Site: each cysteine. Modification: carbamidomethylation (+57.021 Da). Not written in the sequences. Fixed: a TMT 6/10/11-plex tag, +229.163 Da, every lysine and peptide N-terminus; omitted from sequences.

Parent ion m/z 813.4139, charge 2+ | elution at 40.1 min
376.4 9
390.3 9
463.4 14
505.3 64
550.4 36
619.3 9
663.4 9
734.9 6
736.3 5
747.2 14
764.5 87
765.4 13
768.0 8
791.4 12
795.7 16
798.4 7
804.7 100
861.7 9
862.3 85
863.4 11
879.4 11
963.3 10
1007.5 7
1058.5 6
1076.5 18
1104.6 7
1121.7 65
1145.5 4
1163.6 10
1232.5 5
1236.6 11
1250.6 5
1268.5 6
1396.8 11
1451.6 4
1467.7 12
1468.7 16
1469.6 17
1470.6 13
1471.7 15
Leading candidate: CDNQDTISSK
Probability: 99%
Modifications: only the fixed ones; Theoretical neutral mass: 1624.8132 Da; Matched intensity: 80%; Bonds covered: 9 of 9; Source protein: Albumin (ALB, P02769); Species: Bos taurus; Observed mass: 1624.813 Da; Peptide ends: one end was not made by the enzyme; Stretches of unproven order: none
What each peak is: 376.4 [y1], 390.3 [b1], 463.4 [y2], 505.3 [b2], 550.4 [y3], 619.3 [b3], 663.4 [y4], 747.2 [b4], 764.5 [y5], 765.4 [y5 isotope], 804.7 [p-H2O^2], 862.3 [b5], 863.4 [b5 isotope], 879.4 [y6], 963.3 [b6], 1007.5 [y7], 1058.5 [b7-H2O], 1076.5 [b7], 1104.6 [y8-NH3], 1121.7 [y8], 1145.5 [b8-H2O], 1163.6 [b8], 1232.5 [b9-H2O], 1236.6 [y9], 1250.6 [b9]

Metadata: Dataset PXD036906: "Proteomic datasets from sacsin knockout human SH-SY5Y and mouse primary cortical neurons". Material from Mus musculus was analysed. Digestion of the proteins employed trypsin. The peptide ions were fragmented by CID. Fragment m/z values are accurate only to about 0.5.